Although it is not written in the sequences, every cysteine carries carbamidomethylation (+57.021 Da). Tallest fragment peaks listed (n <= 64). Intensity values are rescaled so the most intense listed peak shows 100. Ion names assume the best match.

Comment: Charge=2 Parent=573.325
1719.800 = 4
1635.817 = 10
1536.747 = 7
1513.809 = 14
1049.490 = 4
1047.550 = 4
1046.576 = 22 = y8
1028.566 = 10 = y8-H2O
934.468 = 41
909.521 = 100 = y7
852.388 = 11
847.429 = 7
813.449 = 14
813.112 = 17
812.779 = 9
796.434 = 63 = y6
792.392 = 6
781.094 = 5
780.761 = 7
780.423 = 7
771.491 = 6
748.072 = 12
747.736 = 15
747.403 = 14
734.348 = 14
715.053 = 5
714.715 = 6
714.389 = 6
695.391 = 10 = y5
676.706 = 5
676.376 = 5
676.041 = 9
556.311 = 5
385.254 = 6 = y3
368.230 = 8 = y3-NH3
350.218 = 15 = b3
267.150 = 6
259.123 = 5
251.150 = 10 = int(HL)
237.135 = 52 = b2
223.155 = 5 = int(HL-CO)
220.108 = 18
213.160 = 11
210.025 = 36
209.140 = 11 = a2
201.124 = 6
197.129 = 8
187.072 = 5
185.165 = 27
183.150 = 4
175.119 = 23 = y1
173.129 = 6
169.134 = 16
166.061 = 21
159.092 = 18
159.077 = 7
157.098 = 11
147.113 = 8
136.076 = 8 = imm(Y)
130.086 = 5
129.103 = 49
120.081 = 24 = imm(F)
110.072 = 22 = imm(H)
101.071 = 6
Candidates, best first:
#1 VHLTYFPLR - 99%
PTMs: none | Molecular formula: C56H84N14O12 | Calculated monoisotopic mass: 1144.6393 Da | Matched intensity: 42% | Cleavages seen: 6 of 8 | Organism: Acanthamoeba castellanii | Measured neutral mass: 1144.635 Da | Stretches of unproven order: Y5-F6, P7-L8

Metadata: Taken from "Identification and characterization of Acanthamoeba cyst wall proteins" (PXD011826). The sample analysed here came from Acanthamoeba castellanii str. Neff. Sample conditions: strain: Neff; material: purified mature cyst walls. Peptides were generated by digestion with trypsin.